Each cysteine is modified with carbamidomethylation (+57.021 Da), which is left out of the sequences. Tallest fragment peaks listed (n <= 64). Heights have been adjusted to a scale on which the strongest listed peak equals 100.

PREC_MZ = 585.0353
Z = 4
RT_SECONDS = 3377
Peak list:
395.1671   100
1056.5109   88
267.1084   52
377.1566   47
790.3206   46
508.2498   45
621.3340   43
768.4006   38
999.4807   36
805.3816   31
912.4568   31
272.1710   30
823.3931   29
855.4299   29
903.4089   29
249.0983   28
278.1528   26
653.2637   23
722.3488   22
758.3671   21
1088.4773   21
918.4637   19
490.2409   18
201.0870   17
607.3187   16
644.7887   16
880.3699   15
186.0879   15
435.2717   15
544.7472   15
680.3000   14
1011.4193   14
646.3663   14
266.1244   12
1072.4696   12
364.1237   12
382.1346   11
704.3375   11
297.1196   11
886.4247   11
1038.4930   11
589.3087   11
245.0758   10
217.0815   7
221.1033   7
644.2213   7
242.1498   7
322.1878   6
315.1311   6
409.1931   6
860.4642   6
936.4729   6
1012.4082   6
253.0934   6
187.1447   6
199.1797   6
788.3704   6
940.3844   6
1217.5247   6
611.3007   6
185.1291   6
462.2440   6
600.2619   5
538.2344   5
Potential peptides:
- EHQIVDTLIAEGQLHDEMMK (0.99)
Chemical formula: C99H161N27O34S2 | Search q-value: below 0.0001 | Neutral mass: 2336.112 Da
Fragment ions:
- internal IA, 185.1291
- internal GQ, 186.0879
- internal AE, 201.0870
- internal DT, 217.0815
- internal QI, 242.1498
- internal DE, 245.0758
- b2-H2O, 249.0983
- internal HD, 253.0934
- internal HQ, 266.1244
- b2, 267.1084
- y2, 278.1528
- internal EGQ-H2O, 297.1196
- internal EGQ, 315.1311
- internal HDE-H2O, 364.1237
- b3-H2O, 377.1566
- internal HDE, 382.1346
- b3, 395.1671
- y3, 409.1931
- b4-H2O, 490.2409
- b4, 508.2498
- y4, 538.2344
- y9^2, 544.7472
- b5-H2O, 589.3087
- y10-H2O^2, 600.2619
- b5, 607.3187
- y11^2, 644.7887
- y5, 653.2637
- b6-H2O, 704.3375
- b6, 722.3488
- y6, 790.3206
- b7-H2O, 805.3816
- b7, 823.3931
- y7, 903.4089
- b8-H2O, 918.4637
- b8, 936.4729
- y9, 1088.4773
- y10, 1217.5247

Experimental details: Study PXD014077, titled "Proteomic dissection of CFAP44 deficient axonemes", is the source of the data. Source species: Leishmania mexicana MHOM/GT/2001/U1103. Promastigotes extracted with 1% octylglucoside, then 1M NaCl; flagellar skeletons purified by sucrose gradient centrifugation; FASP tryptic digestion; LC-MS/MS on Q Exactive; label-free quantitation (SINQ). The sample: strain: MHOM/GT/2001/U1103 Cas9 T7; material: flagellar skeletons (axonemes) of promastigotes; genotype: parental (Cas9 T7); extract: detergent- and salt-insoluble flagellar skeleton fraction. Protease used: trypsin. Instrument and fragmentation method: Q Exactive, HCD.